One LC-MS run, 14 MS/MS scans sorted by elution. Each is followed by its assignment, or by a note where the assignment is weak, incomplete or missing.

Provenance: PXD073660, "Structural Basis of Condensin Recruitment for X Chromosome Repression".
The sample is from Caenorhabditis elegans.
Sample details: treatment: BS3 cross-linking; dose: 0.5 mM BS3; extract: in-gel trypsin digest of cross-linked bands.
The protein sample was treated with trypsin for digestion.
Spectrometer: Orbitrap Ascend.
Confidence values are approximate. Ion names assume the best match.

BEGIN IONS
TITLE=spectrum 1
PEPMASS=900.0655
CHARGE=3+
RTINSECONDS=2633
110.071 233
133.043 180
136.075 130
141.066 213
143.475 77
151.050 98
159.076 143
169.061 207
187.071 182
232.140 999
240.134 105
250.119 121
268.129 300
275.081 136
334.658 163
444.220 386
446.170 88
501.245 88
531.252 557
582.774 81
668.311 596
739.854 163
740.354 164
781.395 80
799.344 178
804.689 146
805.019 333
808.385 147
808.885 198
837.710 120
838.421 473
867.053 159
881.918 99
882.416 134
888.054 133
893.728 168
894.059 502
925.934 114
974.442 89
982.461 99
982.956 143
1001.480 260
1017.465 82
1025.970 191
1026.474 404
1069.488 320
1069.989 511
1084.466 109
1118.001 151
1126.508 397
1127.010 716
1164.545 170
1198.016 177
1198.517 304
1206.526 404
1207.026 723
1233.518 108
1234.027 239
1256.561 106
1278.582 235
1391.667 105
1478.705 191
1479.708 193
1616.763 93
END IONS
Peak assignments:
232.140  y2 +GR
444.220  y4 +PD
531.252  y5 +S
668.311  y6 +H
334.658  y6^2
781.395  y7 +I
838.421  y8 +G
1001.480  y9 +Y
501.245  y9^2
1164.545  y10 +Y
582.774  y10^2
1278.582  y11 +N
1391.667  y12 +L
1478.705  y13 +S
739.854  y13^2
808.385  y14^2 +H
881.918  y15^2 +F
982.461  y17^2 +NS
1025.970  y18^2 +S
1069.488  y19^2 +S
1126.508  y20^2 +N
1206.526  y21^2 +C[Carbamidomethyl]
804.689  y21^3
837.710  y22^3 +V
1084.466  b19^2
1234.027  b22^2 +SPD
1017.465  y18-NH3^2
1118.001  y20-NH3^2
1198.016  y21-NH3^2
894.059  parent-H2O^3
275.081  int(C[Carbamidomethyl]N)
110.071  immonium H
133.043  immonium C(cam)
136.075  immonium Y
740.354  y13^2 iso1
805.019  y21^3 iso1
808.885  y14^2 iso1
882.416  y15^2 iso1
982.956  y17^2 iso1
1026.474  y18^2 iso1
1069.989  y19^2 iso1
1127.010  y20^2 iso1
1198.517  y21-NH3^2 iso1
1207.026  y21^2 iso1
1479.708  y13 iso1
Likeliest peptide: [Carbamyl]-GSVC[Carbamidomethyl]NSSNSFHSLNYYGIHSPDGR [75%] / something else [25%]

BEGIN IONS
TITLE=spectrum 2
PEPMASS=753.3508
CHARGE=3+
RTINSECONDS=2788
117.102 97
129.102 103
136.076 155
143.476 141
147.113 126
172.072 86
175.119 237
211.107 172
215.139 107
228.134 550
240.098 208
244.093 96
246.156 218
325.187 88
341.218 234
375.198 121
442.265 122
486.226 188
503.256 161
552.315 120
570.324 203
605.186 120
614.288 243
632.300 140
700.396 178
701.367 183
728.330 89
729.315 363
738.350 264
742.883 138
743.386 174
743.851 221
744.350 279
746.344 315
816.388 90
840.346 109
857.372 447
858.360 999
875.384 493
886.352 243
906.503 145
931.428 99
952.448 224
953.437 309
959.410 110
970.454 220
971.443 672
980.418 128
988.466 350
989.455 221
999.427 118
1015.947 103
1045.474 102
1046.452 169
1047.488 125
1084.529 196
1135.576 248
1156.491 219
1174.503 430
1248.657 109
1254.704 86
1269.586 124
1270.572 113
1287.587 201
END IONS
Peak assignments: no ion series assigned
Likeliest peptide: unassigned

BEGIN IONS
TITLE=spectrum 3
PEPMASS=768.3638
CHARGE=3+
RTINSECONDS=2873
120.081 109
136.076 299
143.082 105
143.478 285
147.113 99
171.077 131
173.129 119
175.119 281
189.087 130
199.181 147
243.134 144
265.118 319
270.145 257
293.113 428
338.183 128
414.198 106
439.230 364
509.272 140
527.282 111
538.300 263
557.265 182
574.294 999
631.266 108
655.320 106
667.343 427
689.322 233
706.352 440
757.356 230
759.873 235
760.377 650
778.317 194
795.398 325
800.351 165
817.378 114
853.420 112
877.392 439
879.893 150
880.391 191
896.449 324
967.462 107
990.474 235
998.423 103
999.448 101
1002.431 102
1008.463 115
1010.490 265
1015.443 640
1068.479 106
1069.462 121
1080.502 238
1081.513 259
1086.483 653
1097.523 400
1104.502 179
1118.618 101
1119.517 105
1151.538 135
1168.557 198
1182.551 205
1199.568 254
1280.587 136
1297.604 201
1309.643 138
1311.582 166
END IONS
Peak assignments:
175.119  y1 +R
574.294  y5
689.322  y6 +D
817.378  y7 +Q
1015.443  y9 +DT[Dehydrated]
1086.483  y10 +A
1199.568  y11 +L
879.893  y16^2
1008.463  y19^2 +GSI
189.087  b2 +ST
1104.502  b11
557.265  y5-NH3
800.351  y7-NH3
998.423  y9-NH3
1068.479  y10-H2O
1069.462  y10-NH3
1311.582  y12-NH3
999.448  y19-H2O^2
171.077  b2-H2O
270.145  b3-H2O
414.198  b5-H2O
527.282  b6-H2O
880.391  y16^2 iso1
Likeliest peptide: STVGSILDDSELADT[Dehydrated]QDPSTNR [25%] / STVGSILDDSELAD[Dehydrated]TQDPSTNR [15%] / something else [60%]

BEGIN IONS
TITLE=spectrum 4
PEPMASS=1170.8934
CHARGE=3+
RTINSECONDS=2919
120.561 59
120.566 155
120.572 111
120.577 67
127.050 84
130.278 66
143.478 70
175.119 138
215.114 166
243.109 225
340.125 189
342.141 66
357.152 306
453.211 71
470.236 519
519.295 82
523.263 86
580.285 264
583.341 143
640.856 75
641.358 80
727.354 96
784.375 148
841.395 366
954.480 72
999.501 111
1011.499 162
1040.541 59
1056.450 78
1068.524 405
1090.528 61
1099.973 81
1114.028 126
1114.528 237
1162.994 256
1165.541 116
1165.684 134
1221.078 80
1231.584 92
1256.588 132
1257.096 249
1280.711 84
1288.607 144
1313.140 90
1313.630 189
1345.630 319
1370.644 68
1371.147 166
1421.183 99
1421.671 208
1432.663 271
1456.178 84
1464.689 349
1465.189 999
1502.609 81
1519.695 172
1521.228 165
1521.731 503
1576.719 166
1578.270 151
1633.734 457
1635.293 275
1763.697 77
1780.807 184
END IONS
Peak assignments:
175.119  y1 +R
519.295  y10^2
1165.684  y11 +K
583.341  y11^2
1280.711  y12 +D
640.856  y12^2
1114.028  y20^2
1221.078  y22^2 +VD
1256.588  y23^2 +A
1313.140  y24^2 +I
1370.644  y25^2 +D
1421.183  y26^2 +T
1464.689  y27^2 +S
1521.228  y28^2 +I
243.109  b2 +[Carbamidomethyl]-NA
357.152  b3 +N
470.236  b4 +L
999.501  b9
1456.178  y27-NH3^2
340.125  b3-NH3
453.211  b4-NH3
215.114  a2
641.358  y12^2 iso1
1114.528  y20^2 iso1
1257.096  y23^2 iso1
1313.630  y24^2 iso1
1371.147  y25^2 iso1
1465.189  y27^2 iso1
1521.731  y28^2 iso1
Likeliest peptide: [Carbamidomethyl]-NANLISTDIAVDNDVNMEEDDKPGPSRPATVR [30%] / something else [70%]

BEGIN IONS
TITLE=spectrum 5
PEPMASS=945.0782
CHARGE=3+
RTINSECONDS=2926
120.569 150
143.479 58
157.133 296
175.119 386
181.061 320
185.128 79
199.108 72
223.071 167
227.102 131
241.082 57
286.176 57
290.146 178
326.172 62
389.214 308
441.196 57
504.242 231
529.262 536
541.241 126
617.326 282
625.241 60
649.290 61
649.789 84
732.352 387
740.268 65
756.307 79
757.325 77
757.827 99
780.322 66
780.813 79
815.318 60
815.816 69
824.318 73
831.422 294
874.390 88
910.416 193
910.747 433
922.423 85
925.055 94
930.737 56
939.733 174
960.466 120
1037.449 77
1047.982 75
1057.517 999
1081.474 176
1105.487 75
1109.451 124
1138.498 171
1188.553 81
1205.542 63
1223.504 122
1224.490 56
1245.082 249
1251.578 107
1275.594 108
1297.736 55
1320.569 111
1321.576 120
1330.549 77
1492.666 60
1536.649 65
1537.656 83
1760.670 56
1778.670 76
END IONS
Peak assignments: no ion series assigned
Likeliest peptide: no reliable match

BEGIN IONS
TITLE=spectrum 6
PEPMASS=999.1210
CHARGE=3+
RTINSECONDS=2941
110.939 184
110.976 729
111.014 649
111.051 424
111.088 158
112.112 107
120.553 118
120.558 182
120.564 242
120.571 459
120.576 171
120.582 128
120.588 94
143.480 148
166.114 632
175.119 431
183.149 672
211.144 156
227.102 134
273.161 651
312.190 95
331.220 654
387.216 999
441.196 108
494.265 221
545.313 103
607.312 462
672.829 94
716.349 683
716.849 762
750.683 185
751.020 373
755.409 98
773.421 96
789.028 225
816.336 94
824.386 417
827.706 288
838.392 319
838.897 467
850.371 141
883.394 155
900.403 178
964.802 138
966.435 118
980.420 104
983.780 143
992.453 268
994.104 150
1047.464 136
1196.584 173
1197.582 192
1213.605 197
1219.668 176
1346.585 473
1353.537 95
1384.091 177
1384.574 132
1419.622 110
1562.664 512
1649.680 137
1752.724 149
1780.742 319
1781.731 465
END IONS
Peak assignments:
175.119  y1 +R
331.220  y2 +R
166.114  y2^2
545.313  y4 +VD
273.161  y4^2
773.421  y6 +LD
387.216  y6^2
494.265  y8^2 +VD
1213.605  y10 +PE
607.312  y10^2
672.829  y11^2 +M
716.349  y12^2 +S
824.386  y14^2 +TD
1047.464  y18^2
755.409  y6-H2O
1196.584  y10-NH3
441.196  int(PEVD)
716.849  y12^2 iso1
1197.582  y10-NH3 iso1
Likeliest peptide: [Dimethyl]-ALTSDDDRPYADTDSMPEVDLDVDRR [40%] / something else [60%]

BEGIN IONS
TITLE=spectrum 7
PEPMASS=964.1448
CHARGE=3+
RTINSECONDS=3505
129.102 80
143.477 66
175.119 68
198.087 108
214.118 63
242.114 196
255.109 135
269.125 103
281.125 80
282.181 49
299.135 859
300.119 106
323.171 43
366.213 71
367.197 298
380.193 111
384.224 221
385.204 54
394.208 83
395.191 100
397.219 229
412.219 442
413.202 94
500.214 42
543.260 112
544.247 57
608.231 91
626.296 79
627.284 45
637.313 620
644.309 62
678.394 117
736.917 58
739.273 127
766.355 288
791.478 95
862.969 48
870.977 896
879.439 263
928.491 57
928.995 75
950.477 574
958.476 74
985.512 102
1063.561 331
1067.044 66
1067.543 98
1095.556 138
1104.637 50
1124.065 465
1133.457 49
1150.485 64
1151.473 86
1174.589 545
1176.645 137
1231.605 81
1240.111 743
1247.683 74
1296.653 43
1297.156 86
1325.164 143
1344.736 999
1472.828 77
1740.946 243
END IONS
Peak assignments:
175.119  y1 +R
637.313  y5
766.355  y6 +E
879.439  y7 +L
950.477  y8 +A
1063.561  y9 +I
1176.645  y10 +L
1247.683  y11 +A
1344.736  y12 +P
1472.828  y13 +K
736.917  y13^2
1740.946  y16 +PGN
870.977  y16^2
928.491  y17^2 +D
985.512  y18^2 +N
1067.044  y19^2 +Y
1095.556  y20^2 +G
1124.065  y21^2 +G
1174.589  y22^2 +T
1240.111  y23^2 +M
1296.653  y24^2 +I
1325.164  y25^2 +G
242.114  b2 +[Delta:H(2)C(2)]-TN
299.135  b3 +G
412.219  b4 +I
543.260  b5 +M
644.309  b6 +T
1150.485  b11
1231.605  y23-NH3^2
281.125  b3-H2O
394.208  b4-H2O
395.191  b4-NH3
626.296  b6-H2O
627.284  b6-NH3
1133.457  b11-NH3
214.118  a2
384.224  a4
958.476  parent-NH3^3
269.125  int(PGN)
282.181  int(PAL)
397.219  int(PGNK)
928.995  y17^2 iso1
1067.543  y19^2 iso1
1297.156  y24^2 iso1
Likeliest peptide: [Delta:H(2)C(2)]-TNGIMTGGYNDPGNKPALIALEPMYAR [60%] / something else [40%]

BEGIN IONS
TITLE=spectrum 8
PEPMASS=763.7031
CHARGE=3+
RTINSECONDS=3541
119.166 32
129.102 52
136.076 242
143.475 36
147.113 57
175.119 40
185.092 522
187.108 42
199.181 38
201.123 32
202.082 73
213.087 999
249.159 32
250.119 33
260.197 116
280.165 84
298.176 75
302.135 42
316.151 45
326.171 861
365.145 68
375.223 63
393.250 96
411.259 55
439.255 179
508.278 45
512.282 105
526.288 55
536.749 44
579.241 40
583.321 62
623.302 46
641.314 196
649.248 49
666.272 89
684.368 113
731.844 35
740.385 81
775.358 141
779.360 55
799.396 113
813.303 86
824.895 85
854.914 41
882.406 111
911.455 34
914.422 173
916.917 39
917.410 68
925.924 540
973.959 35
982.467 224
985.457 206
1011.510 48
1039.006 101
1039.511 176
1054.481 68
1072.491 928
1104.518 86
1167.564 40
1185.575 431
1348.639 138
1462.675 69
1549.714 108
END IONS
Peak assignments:
147.113  y1 +K
260.197  y2 +L
375.223  y3 +D
512.282  y4 +H
583.321  y5 +A
684.368  y6 +T
799.396  y7 +D
914.422  y8 +D
985.457  y9 +A
1072.491  y10 +S
536.749  y10^2
1185.575  y11 +I
1348.639  y12 +Y
1462.675  y13 +N
731.844  y13^2
1549.714  y14 +S
775.358  y14^2
824.895  y15^2 +V
882.406  y16^2 +D
925.924  y17^2 +S
982.467  y18^2 +L
1039.006  y19^2 +L
213.087  b2 +[Delta:H(2)C(2)]-AD
326.171  b3 +L
439.255  b4 +L
526.288  b5 +S
641.314  b6 +D
740.385  b7 +V
1104.518  b10 +SNY
129.102  y1-H2O
1054.481  y10-H2O
1167.564  y11-H2O
916.917  y17-H2O^2
917.410  y17-NH3^2
973.959  y18-NH3^2
508.278  b5-H2O
623.302  b6-H2O
185.092  a2
298.176  a3
411.259  a4
187.108  int(VS)
201.123  int(LS)
202.082  int(SN)
302.135  int(SDV)
316.151  int(LSD)
365.145  int(SNY)
136.076  immonium Y
1039.511  y19^2 iso1
Likeliest peptide: [Delta:H(2)C(2)]-ADLLSDVSNYISADDTAHDLK [90%]
Precursor mass error: +2.9 ppm
Matched intensity: 91%
Species: Caenorhabditis elegans
Residues whose order the peaks leave open: A1-D2

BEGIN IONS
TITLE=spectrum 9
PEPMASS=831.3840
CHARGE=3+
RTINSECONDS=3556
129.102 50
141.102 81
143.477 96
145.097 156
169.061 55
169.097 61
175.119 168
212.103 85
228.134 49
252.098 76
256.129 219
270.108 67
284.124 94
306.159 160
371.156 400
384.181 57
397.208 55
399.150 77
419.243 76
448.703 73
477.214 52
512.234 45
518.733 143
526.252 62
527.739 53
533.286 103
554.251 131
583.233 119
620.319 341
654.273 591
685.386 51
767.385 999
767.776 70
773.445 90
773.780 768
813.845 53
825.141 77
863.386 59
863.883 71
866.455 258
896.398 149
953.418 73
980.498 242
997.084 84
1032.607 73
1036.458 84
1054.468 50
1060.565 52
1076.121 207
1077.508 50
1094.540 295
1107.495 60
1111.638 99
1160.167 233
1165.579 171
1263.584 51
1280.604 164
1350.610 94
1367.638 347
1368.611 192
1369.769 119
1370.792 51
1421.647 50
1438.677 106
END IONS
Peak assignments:
175.119  y1 +R
306.159  y2 +M
419.243  y3 +L
533.286  y4 +N
620.319  y5 +S
767.385  y6 +F
866.455  y7 +V
980.498  y8 +N
1094.540  y9 +N
1165.579  y10 +A
1280.604  y11 +D
1367.638  y12 +S
1438.677  y13 +A
256.129  b2 +[Delta:H(2)C(2)]-TQ
371.156  b3 +D
583.233  b5 +PD
654.273  b6 +A
896.398  b8 +IE
953.418  b9 +G
1054.468  b10 +T
1077.508  y9-NH3
1263.584  y11-NH3
1350.610  y12-NH3
1421.647  y13-NH3
1036.458  b10-H2O
1107.495  b11-H2O
228.134  a2
284.124  int(PDA)
397.208  int(PDAI)
399.150  int(DPDA)
526.252  int(PDAIE)
Likeliest peptide: [Delta:H(2)C(2)]-TQDPDAIEGTASDANNVFSNLMR [85%] / something else [15%]
Precursor mass error: +0.7 ppm
Matched intensity: 61%
Species: Caenorhabditis elegans
Residues whose order the peaks leave open: T1-Q2, P4-D5, I7-E8

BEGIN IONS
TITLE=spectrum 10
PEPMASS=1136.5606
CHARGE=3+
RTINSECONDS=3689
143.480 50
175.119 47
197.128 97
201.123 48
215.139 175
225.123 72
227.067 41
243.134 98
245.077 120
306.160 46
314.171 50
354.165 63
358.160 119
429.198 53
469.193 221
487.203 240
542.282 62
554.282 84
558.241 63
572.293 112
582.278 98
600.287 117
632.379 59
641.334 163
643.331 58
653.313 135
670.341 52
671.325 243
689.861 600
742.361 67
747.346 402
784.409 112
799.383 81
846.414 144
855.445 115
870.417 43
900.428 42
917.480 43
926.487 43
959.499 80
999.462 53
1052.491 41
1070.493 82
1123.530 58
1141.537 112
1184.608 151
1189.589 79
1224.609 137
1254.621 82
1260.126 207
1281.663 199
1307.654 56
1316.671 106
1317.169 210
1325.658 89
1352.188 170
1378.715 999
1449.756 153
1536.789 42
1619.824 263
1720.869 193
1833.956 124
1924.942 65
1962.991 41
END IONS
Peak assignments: no ion series assigned
Likeliest peptide: unidentified

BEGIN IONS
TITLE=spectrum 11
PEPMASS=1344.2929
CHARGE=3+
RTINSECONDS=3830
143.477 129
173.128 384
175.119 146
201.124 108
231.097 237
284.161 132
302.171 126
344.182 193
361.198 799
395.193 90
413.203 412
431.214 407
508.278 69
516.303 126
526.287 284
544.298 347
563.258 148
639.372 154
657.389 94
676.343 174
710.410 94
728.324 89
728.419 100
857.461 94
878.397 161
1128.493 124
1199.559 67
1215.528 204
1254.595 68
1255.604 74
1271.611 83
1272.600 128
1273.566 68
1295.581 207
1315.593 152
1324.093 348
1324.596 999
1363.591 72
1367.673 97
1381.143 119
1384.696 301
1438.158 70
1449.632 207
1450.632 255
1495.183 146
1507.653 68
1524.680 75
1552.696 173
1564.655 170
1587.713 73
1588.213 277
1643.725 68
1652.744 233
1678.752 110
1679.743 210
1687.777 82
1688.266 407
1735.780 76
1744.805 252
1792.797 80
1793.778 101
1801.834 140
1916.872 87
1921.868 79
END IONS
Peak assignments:
175.119  y1 +R
361.198  y2 +W
563.258  y4 +SD
676.343  y5 +I
878.397  y7 +SD
1128.493  y9 +SY
1215.528  y10 +S
1449.632  y12 +SF
1564.655  y13 +D
1324.093  y22^2
1587.713  y27^2
201.124  b2 +SI
302.171  b3 +T
431.214  b4 +E
544.298  b5 +I
657.389  b6 +I
728.419  b7 +A
857.461  b8 +E
1271.611  b12
1384.696  b13 +I
1643.725  y28-NH3^2
1678.752  y29-H2O^2
1735.780  y30-NH3^2
284.161  b3-H2O
413.203  b4-H2O
526.287  b5-H2O
639.372  b6-H2O
710.410  b7-H2O
1254.595  b12-NH3
1367.673  b13-NH3
173.128  a2
516.303  a5
231.097  int(TE)
344.182  int(ITE)
1255.604  b12-NH3 iso1
1324.596  y22^2 iso1
1450.632  y12 iso1
Likeliest peptide: SITEIIAEADNNIPSEQIDK[Carbamidomethyl]DIDSFSSYSDISDWR [30%] / SITEIIAEADNNIPSEQIDKD[Carbamidomethyl]IDSFSSYSDISDWR [15%] / SITEIIAEADNNIPSEQID[Carbamidomethyl]KDIDSFSSYSDISDWR [15%] / SITEIIAEADNNIPSE[Carbamidomethyl]QIDKDIDSFSSYSDISDWR [10%] / something else [30%]

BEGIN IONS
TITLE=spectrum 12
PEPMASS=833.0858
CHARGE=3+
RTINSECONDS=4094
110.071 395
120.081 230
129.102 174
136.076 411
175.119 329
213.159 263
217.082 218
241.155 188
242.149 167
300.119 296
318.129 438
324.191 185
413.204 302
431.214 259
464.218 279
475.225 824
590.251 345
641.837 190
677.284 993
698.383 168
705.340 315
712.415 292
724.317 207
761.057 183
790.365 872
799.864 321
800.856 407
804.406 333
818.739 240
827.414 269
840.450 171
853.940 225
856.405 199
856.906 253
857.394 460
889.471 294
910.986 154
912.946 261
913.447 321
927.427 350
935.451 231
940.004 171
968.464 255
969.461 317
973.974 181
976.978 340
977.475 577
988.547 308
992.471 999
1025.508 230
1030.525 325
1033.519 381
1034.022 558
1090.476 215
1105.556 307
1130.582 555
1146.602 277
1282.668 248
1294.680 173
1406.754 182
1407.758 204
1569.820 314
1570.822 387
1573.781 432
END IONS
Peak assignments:
175.119  y1 +R
475.225  y4 +GNE
856.906  y14^2
913.447  y15^2 +L
977.475  y16^2 +Q
1034.022  y17^2 +I
761.057  y19^3 +TI
217.082  b2 +TD
318.129  b3 +T
431.214  b4 +I
968.464  y16-H2O^2
1025.508  y17-NH3^2
300.119  b3-H2O
413.204  b4-H2O
827.414  parent-NH3^3
110.071  immonium H
120.081  immonium F
136.076  immonium Y
Likeliest peptide: TDTIIQLLPEFLYHLSNGNER plus an aluminium ion in place of three protons (+23.958 Da), site not determined [40%] / something else [60%]

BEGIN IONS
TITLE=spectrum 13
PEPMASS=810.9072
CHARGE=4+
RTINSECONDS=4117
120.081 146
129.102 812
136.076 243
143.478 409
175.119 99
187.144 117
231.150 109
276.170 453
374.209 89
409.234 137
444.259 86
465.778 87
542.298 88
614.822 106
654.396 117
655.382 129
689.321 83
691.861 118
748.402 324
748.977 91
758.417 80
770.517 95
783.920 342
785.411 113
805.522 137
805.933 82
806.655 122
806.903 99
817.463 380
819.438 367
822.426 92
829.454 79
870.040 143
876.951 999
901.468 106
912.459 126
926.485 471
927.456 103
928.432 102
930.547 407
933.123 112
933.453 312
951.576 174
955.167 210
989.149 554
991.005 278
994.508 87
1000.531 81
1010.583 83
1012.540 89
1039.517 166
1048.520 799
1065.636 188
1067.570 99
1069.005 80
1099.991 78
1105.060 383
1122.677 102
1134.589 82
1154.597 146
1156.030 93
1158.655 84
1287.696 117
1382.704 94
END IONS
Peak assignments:
822.426  y7
994.508  y9 +TA
1156.030  y21^2
933.123  y25^3
989.149  y27^3 +PA
276.170  b2 +FK
444.259  b4 +PA
654.396  b6 +PL
817.463  b7 +Y
409.234  b7^2
930.547  b8 +I
465.778  b8^2
1158.655  b10 +LD
1287.696  b11 +E
129.102  y1-H2O
829.454  y8-CH4SO
1067.570  y10-CH4SO
1154.597  y11-CH4SO
1382.704  y13-CH4SO
806.903  y15-H2O^2
806.655  parent-NH3^4
374.209  int(PLY)
542.298  int(PAPLY)
655.382  int(PAPLYI)
120.081  immonium F
136.076  immonium Y
933.453  y25^3 iso1
Likeliest peptide: FKPAPLYILDEVDAALDLSHTANIGMM[Oxidation]IK and a potassium ion in place of a proton (+37.956 Da), position not fixed by the fragments [20%] / FKPAPLYILDEVDAALDLSHTANIGM[Oxidation]MIK with a potassium ion in place of a proton (+37.956 Da); the site is not settled [20%] / something else [60%]

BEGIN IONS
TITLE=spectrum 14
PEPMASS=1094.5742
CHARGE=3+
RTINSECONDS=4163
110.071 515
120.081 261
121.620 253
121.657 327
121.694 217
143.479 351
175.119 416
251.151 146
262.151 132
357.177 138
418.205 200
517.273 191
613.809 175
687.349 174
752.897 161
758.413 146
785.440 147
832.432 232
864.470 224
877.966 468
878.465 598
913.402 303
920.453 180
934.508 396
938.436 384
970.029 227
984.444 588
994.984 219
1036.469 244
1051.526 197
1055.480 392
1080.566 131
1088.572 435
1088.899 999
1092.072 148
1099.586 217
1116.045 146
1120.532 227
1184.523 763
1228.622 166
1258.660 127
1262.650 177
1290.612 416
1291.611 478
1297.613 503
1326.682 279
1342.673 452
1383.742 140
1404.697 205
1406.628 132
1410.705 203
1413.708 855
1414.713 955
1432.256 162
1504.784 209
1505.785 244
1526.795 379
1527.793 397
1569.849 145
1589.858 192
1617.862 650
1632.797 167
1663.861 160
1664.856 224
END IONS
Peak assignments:
175.119  y1 +R
418.205  y3 +QD
517.273  y4 +V
758.413  y6 +QI
1099.586  y9 +NNL
1228.622  y10 +E
1342.673  y11 +N
1413.708  y12 +A
1526.795  y13 +I
1663.861  y14 +H
832.432  y14^2
1504.784  b14
752.897  b14^2
1617.862  b15 +L
877.966  b16^2 +H
934.508  b17^2 +I
970.029  b18^2 +A
1432.256  b26^2
613.809  b12-H2O^2
687.349  b13-H2O^2
1088.572  parent-NH3^3
110.071  immonium H
120.081  immonium F
878.465  b16^2 iso1
1088.899  parent-NH3^3 iso1
1414.713  y12 iso1
1505.785  b14 iso1
1527.793  y13 iso1
1664.856  y14 iso1
Likeliest peptide: MGETVRPSSIVSFLLHIANENNLQIVQDR isolated at M+1 [90%]
Matched intensity: 54%
Species: Caenorhabditis elegans
Residues whose order the peaks leave open: M1-L14, N21-L23, Q24-I25, Q27-D28